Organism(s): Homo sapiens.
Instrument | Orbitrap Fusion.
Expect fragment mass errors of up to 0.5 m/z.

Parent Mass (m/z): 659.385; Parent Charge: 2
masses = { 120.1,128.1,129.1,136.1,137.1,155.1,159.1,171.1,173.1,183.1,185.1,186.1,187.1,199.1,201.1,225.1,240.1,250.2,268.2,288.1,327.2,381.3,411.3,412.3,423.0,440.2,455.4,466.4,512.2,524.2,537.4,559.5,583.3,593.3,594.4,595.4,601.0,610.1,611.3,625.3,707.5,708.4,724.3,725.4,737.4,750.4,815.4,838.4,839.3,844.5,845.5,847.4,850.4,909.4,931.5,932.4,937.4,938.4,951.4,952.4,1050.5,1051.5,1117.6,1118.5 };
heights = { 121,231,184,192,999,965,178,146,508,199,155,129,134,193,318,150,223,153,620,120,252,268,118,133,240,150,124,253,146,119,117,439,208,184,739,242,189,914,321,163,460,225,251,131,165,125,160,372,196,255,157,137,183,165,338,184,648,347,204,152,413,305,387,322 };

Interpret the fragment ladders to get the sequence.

The precursor at m/z 659.385, charge 2+, has a neutral mass of 1316.755 Da.

y ladder as read from the C-terminus, with water plus a proton (19.018) as the base:
y ion 155.1: +136.1 = unidentified residues
y ion 268.2: +113.1 = L/I
y ion 381.3: +113.1 = L/I
y ion 537.4: +156.1 = tentatively R, or G + V, order unknown
y ion 594.4: +57.0 = G
y ion 707.5: +113.1 = L/I
y ion 844.5: +137.0 = H
y ion 931.5: +87.0 = S
y ion 1117.6: +186.1 = tentatively W, or A + D, or E + G, or S + V, order unknown
From the last y ion to the whole peptide (MH+): 200.2 = tentatively A + E, or L/I + S, or T + V, order unknown

b ladder (N-terminus first), start = proton (1.007):
b2 201.1: +200.1 = tentatively A + E, or L/I + S, or T + V, order unknown
b ion 724.3: +523.2 = unidentified residues
b ion 838.4: +114.1 = perhaps N, or G + G
b ion 937.4: +99.0 = V
b ion 1050.5: +113.1 = L/I
The whole peptide (MH+ - H2O) lies 249.3 above the last b ion, matching unidentified residues

Joining the ladders at b 838.4 and y 537.4: 57.0 = G

These singly charged ions give only part of the sequence: (200.1 Da)(186.1 Da)SHLGGVLL(136.1 Da). I and L are not distinguished.

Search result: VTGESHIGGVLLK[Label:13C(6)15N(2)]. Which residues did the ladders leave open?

200.1 = VT (calculated 200.116)
186.1 = GE (calculated 186.064)
136.1 = K[Label:13C(6)15N(2)] (calculated 136.109)
The whole peptide comes to 1316.754 Da, against 1316.755 measured.

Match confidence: 99%
Matched peaks:
137.1 → y1-H2O+
155.1 → y1+
173.1 → a2+
183.1 → b2-H2O+
201.1 → b2+
240.1 → b3-H2O+
250.2 → y2-H2O+
268.2 → y2+
381.3 → y3+
423.0 → y8++
466.4 → y9++
537.4 → y5+
559.5 → y11++
583.3 → a6+
593.3 → b6-H2O+
594.4 → y6+
595.4 → y6+ isotope
610.1 → y12++
707.5 → y7+
708.4 → y7+ isotope
724.3 → b7+
725.4 → b7+ isotope
838.4 → b9+
839.3 → b9+ isotope
844.5 → y8+
845.5 → y8+ isotope
909.4 → a10+
931.5 → y9+
932.4 → y9+ isotope
937.4 → b10+
938.4 → b10+ isotope
1050.5 → b11+
1051.5 → b11+ isotope
1117.6 → y11+
1118.5 → y11+ isotope